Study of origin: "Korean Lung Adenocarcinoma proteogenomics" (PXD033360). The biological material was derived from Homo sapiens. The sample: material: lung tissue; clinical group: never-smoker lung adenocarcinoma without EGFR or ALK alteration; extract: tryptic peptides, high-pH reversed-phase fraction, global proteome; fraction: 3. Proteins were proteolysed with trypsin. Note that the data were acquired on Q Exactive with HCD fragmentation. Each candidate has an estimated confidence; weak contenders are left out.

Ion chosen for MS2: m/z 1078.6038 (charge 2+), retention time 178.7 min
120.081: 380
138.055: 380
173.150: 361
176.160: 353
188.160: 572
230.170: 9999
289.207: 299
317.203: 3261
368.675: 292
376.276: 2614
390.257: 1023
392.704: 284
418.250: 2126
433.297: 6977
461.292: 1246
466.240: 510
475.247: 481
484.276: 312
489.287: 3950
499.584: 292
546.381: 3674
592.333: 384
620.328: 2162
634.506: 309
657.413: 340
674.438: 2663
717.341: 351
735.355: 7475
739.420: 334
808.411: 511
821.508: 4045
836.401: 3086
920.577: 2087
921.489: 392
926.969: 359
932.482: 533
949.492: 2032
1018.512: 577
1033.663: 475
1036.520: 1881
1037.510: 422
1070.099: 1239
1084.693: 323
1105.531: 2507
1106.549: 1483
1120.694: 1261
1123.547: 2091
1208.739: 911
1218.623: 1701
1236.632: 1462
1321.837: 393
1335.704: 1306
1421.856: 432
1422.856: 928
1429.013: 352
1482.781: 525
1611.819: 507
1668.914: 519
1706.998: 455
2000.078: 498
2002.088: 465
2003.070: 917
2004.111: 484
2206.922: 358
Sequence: (+229.16)-STAMDTLSSLVFQLGK(+229.16) - 99%
Modifications: a TMT 6/10/11-plex tag on the N-terminus and a TMT 6/10/11-plex tag on K16; Elemental formula: C90[13C]8H164N20[15N]2O29S; Calculated mass: 2155.1964 Da; Error: -1.6 ppm; Explained intensity: 84%; Bonds covered: 15 of 15
Fragment assignments:
  120.081 imm. F
  230.170 tag ion
  289.207 a1
  317.203 b1
  376.276 y1
  390.257 a2
  418.250 b2
  433.297 y2
  461.292 a3
  489.287 b3
  546.381 y3
  592.333 a4
  620.328 b4
  657.413 y4-17
  674.438 y4
  717.341 b5-18
  735.355 b5
  808.411 a6
  821.508 y5
  836.401 b6
  920.577 y6
  921.489 a7
  949.492 b7
  1018.512 b8-18
  1033.663 y7
  1036.520 b8
  1070.099 precursor-17^2+
  1105.531 b9-18
  1120.694 y8
  1123.547 b9
  1218.623 b10-18
  1236.632 b10
  1335.704 b11
  1421.856 y11
  1482.781 b12